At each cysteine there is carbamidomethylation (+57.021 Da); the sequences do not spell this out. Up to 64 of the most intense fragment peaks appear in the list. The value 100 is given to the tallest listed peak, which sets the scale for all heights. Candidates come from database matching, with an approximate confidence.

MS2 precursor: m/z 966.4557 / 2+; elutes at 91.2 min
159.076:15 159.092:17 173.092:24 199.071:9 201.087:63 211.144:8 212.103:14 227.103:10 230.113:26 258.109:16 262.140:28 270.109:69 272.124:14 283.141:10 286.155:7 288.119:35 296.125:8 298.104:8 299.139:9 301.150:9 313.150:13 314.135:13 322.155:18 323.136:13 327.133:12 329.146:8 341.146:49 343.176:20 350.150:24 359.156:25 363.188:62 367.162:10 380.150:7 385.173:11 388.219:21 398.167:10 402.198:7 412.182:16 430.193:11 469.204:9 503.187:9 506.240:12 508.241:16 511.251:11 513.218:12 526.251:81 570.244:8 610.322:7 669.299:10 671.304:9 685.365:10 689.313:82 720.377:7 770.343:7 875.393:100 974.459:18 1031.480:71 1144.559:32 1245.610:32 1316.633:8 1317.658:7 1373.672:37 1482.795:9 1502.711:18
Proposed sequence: AESAAEGATLGVWYYTDK
Confidence: 99%
Other possibilities: -
Bonds covered: 14 of 17 | Protein: Cytosol aminopeptidase (g.23098, A0A1B6G7K8) | Neutral mass: 1930.897 Da | Order not fixed by the main ion series: A1-E2, G7-A8, D17-K18
Matched peaks: 262.140 [y2]; 363.188 [y3]; 526.251 [y4]; 689.313 [y5]; 875.393 [y6]; 974.459 [y7]; 1031.480 [y8]; 1144.559 [y9]; 1245.610 [y10]; 1373.672 [y12]; 1502.711 [y13]; 201.087 [b2]; 288.119 [b3]; 359.156 [b4]; 430.193 [b5]; 508.241 [y4-H2O]; 671.304 [y5-H2O]; 270.109 [b3-H2O]; 341.146 [b4-H2O]; 412.182 [b5-H2O]; 173.092 [a2]; 402.198 [a5]; 159.076 [internal-SA]; 212.103 [internal-SAA-H2O]; 230.113 [internal-SAA]; 258.109 [internal-AEG]; 272.124 [internal-AAE]; 286.155 [internal-VW]; 299.139 [internal-YY-CO]; 322.155 [internal-WY-CO]; 327.133 [internal-YY]; 329.146 [internal-AAEG]; 343.176 [internal-GVW]; 350.150 [internal-WY]; 506.240 [internal-GVWY]; 159.092 [imm W]

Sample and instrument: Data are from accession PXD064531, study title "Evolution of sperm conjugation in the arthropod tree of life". Sample conditions: organism: Cuerna striata; material: spermatostyles (pooled from several males); extract: SDS-PAGE gel slice, in-gel tryptic digest; fraction: gel slice 3. The digest was prepared with trypsin. Data were collected on Orbitrap Fusion Lumos.